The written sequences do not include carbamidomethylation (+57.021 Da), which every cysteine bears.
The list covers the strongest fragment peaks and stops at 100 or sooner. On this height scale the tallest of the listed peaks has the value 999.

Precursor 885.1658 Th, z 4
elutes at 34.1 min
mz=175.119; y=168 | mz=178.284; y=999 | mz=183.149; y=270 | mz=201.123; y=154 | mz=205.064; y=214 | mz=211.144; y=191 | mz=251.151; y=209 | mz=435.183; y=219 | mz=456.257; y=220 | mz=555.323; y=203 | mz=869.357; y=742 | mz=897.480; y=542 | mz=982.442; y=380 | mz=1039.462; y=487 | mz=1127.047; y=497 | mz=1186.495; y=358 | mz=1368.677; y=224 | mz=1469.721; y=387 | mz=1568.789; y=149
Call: HISCQNEIGM[Oxidation]VPISEEEVTQEDVENVVHTAK (prob. 90%)
Molecular formula: C147H237N41O56S2
Calculated monoisotopic mass: 3536.6399 Da
Explained intensity: 82%
Bonds covered: 12 of 30
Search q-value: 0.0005
Observed mass: 3536.634 Da
Order not shown by the fragments: H1-I2, S3-E7, P12-E17, Q20-V23, E24-V26, H28-K31
Labelled peaks: 456.257 -> y4, 555.323 -> y5, 897.480 -> y8, 1368.677 -> y12, 1469.721 -> y13, 1568.789 -> y14, 1127.047 -> y20++, 251.151 -> b2, 869.357 -> b7, 435.183 -> b7++, 982.442 -> b8, 1039.462 -> b9, 1186.495 -> b10, 201.123 -> y2-NH3, 183.149 -> int(PI-CO), 205.064 -> int(GM[Oxidation]), 211.144 -> int(PI)

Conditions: Sample from Escherichia coli. Protease for the digest: trypsin. Spectra from Orbitrap Fusion Lumos.